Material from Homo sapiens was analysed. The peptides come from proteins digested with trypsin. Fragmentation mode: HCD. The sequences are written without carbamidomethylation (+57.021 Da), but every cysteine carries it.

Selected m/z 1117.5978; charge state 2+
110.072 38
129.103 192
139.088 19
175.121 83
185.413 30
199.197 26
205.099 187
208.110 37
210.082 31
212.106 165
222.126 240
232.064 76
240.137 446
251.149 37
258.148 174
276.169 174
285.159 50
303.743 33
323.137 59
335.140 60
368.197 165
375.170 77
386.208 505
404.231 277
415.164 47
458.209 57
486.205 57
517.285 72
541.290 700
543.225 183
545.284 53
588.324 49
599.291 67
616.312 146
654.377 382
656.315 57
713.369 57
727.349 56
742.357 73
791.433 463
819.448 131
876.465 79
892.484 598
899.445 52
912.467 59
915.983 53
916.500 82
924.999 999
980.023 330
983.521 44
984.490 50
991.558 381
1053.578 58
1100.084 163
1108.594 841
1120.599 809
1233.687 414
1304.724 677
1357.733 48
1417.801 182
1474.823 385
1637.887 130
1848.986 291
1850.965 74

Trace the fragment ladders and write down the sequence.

Given a precursor m/z of 1117.5978 and a charge of 2+, the neutral mass equals 2233.181 Da.

The y-ion series, read from the C-terminus, with a start of 19.018 (water plus a proton):
y1 175.121: +156.103 = R
y2 276.169: +101.048 = T
y3 404.231: +128.062 = Q
y4 541.290: +137.059 = H
y5 654.377: +113.087 = L/I
y6 791.433: +137.056 = H
y7 892.484: +101.051 = T
y8 991.558: +99.074 = V
y9 1120.599: +129.041 = E
y10 1233.687: +113.088 = L/I
y11 1304.724: +71.037 = A
y12 1417.801: +113.077 = L/I
y13 1474.823: +57.022 = G
y14 1637.887: +163.064 = Y
y16 1848.986: +211.099 = a gap that fits N + P (order open)
The gap from the last y ion to the whole peptide (MH+) is 385.20, which corresponds to an unread stretch

Series: b; read from: N-terminus; start: a proton (1.007):
b2 258.148: +257.141 = a gap that fits E + K, or R + T (order open)
b3 386.208: +128.060 = Q

Sequence with mass gaps: <257.141>Q<211.099>YGLALEVTHLHQTR. L stands for leucine or isoleucine, which have the same mass.

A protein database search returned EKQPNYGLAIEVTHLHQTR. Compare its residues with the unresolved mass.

The gap of 257.141 is EK, calculated 257.138.
The gap of 211.099 is PN, calculated 211.096.
Whole peptide: calculated 2233.160 Da, measured 2233.181.

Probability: 99%
Peak labels: 175.121 y1+ | 276.169 y2+ | 404.231 y3+ | 541.290 y4+ | 654.377 y5+ | 791.433 y6+ | 892.484 y7+ | 991.558 y8+ | 1120.599 y9+ | 1233.687 y10+ | 1304.724 y11+ | 1417.801 y12+ | 1474.823 y13+ | 1637.887 y14+ | 819.448 y14++ | 876.465 y15++ | 1848.986 y16+ | 924.999 y16++ | 258.148 b2+ | 386.208 b3+ | 915.983 b16++ | 980.023 b17++ | 916.500 y16-NH3++ | 240.137 b2-H2O+ | 368.197 b3-H2O+ | 742.357 b6-H2O+ | 912.467 b8-H2O+ | 983.521 b9-H2O+ | 984.490 b9-NH3+ | 713.369 b13-H2O++ | 1108.594 parent-H2O++ | 212.106 internal PN | 335.140 internal NYG | 375.170 internal PNY | 616.312 internal PNYGLA | 110.072 immonium H